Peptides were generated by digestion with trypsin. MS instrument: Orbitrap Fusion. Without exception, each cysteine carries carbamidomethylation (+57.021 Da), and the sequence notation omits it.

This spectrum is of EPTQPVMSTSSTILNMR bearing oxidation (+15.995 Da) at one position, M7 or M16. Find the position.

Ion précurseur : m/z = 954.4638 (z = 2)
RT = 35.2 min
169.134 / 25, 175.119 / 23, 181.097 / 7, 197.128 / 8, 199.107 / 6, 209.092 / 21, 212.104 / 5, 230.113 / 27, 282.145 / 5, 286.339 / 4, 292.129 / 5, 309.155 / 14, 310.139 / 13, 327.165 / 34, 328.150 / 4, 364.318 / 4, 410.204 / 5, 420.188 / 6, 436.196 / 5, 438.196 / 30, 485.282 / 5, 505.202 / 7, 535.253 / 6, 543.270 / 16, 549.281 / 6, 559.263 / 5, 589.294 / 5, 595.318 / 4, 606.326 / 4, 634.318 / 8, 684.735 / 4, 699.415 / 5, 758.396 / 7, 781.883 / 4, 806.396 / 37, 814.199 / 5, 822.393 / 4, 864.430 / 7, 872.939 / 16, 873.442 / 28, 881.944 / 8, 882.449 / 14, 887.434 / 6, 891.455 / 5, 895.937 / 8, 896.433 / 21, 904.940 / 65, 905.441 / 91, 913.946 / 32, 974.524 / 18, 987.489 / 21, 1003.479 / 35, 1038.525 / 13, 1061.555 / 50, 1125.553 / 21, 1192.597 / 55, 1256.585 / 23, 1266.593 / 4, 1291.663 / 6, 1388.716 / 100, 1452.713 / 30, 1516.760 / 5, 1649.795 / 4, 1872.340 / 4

Site = M16; peptide = EPTQPVMSTSSTILNM[Oxidation]R. The ion evidence from y4 at 549.281, y9 at 1038.525 and y10 at 1125.553 matches a modified M16 and not a modification on M7.

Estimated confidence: high
Fragment assignments: 175.119: y1; 199.107: a2; 209.092: b2-H2O; 310.139: b3-H2O; 328.150: b3; 436.196: y3; 438.196: b4-H2O; 485.282: y4-CH4SO; 535.253: b5-H2O; 549.281: y4; 634.318: b6-H2O; 699.415: y6-CH4SO; 781.883: y14-H2O²⁺; 974.524: y9-CH4SO; 1038.525: y9; 1061.555: y10-CH4SO; 1125.553: y10; 1192.597: y11-CH4SO; 1256.585: y11; 1291.663: y12-CH4SO; 1388.716: y13-CH4SO; 1452.713: y13